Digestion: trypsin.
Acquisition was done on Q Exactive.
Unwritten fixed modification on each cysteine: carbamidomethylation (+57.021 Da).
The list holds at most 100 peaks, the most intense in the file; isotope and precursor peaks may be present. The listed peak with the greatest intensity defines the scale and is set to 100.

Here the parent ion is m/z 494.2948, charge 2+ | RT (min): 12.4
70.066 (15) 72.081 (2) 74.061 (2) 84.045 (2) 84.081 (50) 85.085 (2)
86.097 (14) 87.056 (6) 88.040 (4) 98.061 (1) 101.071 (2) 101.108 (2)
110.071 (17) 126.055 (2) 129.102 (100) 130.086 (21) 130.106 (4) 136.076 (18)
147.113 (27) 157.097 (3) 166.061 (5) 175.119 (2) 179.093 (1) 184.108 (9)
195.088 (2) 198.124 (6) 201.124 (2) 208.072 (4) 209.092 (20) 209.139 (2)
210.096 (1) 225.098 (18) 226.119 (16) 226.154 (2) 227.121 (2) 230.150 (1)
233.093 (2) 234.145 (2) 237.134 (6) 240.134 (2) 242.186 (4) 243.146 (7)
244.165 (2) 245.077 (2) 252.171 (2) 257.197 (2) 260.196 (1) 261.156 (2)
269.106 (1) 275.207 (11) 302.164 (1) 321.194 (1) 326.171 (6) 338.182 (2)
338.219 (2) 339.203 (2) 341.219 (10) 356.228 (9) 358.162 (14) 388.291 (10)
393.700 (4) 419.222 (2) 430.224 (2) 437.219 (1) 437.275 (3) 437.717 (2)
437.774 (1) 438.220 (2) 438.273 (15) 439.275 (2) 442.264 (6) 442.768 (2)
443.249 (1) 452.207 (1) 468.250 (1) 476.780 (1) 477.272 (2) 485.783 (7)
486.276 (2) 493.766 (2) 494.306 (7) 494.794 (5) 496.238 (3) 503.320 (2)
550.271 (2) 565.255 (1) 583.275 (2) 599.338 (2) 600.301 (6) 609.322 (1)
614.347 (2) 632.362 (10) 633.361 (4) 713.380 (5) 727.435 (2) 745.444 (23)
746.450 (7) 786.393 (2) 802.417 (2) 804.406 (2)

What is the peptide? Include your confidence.
NKIEDIKK
ID confidence: confident

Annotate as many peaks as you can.
m/z 84.045: Imm-E-H2O
m/z 84.081: Imm-K-NH3
m/z 85.085: Imm-K-NH3 13C
m/z 86.097: Imm-L/I
m/z 87.056: a1+
m/z 88.040: Imm-D
m/z 101.108: Imm-K
m/z 129.102: y1-H2O+
m/z 130.086: y1-NH3+
m/z 130.106: y1-H2O+ 13C
m/z 147.113: y1+
m/z 226.119: b2-NH3+
m/z 227.121: b2-NH3+ 13C
m/z 243.146: b2+
m/z 257.197: y2-H2O+
m/z 275.207: y2+
m/z 338.219: b3-H2O+
m/z 339.203: b3-NH3+
m/z 356.228: b3+
m/z 358.162: int IED
m/z 388.291: y3+
m/z 437.275: y7++
m/z 437.774: y7++ 13C
m/z 468.250: b4-NH3+
m/z 485.783: p-NH3++
m/z 503.320: y4+
m/z 583.275: b5-NH3+
m/z 600.301: b5+
m/z 614.347: y5-H2O+
m/z 632.362: y5+
m/z 633.361: y5+ 13C
m/z 713.380: b6+
m/z 727.435: y6-H2O+
m/z 745.444: y6+
m/z 746.450: y6+ 13C

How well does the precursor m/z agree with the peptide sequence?
The calculated m/z equals 494.2953; accordingly, the error equals -1.0 ppm.

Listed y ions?
y1, y2, y3, y4, y5, y6 and y7.

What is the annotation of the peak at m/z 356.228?
Ion b3+ is the peak at m/z 356.228: the first 3 residues (NKI), charge 1+.

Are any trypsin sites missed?
Yes: after K2 and K7 (2 in all).